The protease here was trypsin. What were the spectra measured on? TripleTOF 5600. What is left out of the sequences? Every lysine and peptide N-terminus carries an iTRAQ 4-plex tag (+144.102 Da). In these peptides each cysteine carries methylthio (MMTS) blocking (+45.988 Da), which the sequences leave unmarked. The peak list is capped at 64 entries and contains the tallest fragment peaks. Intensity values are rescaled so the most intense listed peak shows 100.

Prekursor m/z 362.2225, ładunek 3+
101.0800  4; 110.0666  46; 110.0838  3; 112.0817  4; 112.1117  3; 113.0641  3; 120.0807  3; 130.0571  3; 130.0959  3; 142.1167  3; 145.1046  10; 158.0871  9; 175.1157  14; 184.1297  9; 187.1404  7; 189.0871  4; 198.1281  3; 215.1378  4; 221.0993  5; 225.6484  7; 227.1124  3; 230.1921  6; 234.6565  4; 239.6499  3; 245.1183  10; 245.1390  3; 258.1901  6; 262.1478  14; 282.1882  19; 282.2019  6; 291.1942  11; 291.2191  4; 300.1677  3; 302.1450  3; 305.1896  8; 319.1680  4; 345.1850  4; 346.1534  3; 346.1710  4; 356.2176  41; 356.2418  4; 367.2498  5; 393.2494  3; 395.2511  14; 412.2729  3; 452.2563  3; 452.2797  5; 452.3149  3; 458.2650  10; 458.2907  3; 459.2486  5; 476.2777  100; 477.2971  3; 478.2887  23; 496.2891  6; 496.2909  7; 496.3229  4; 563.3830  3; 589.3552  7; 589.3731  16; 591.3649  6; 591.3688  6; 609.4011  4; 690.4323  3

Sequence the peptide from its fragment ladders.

Precursor m/z 362.2225 at 3+ works out to 1083.646 Da neutral mass.

y ladder, starting at 19.018 for water plus a proton, read from the C-terminus:
y1 175.1157: +156.0979 = R
y2 262.1478: +87.0321 = S
y4 476.2777: +214.1299 = a gap consistent with L/I + T
y5 589.3731: +113.0954 = L/I
Delta mass, final y ion to intact peptide (MH+): 495.28 = an unresolved gap

b ladder, starting at 1.007 for a proton, read from the N-terminus:
b1 258.1901: +257.1828 = L/I with the terminal +144.10
b2 395.2511: +137.0610 = H
b3 496.2909: +101.0398 = T

Reading, N- to C-terminus: LHTL<gap 214.1299>SR (unresolved stretches are given as masses). Any L could be I.

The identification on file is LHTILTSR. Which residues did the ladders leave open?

The gap of 214.1299 is LT, calculated 214.132.
Calculated mass 1083.652 Da; observed 1083.646 Da.

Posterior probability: 0.99
Peak identities: y1 175.1157, TI-CO internal 187.1404, b2++ 198.1281, TI internal 215.1378, a1 230.1921, b3-H2O++ 239.6499, y2-NH3 245.1183, b1 258.1901, y2 262.1478, b4++ 305.1896, y3-H2O 345.1850, y3-NH3 346.1710, p-H2O+++ 356.2176, a2 367.2498, b2 395.2511, y4-H2O 458.2650, y4-NH3 459.2486, y4 476.2777, b3-H2O 478.2887, b3 496.2909, y5 589.3731, b4-H2O 591.3688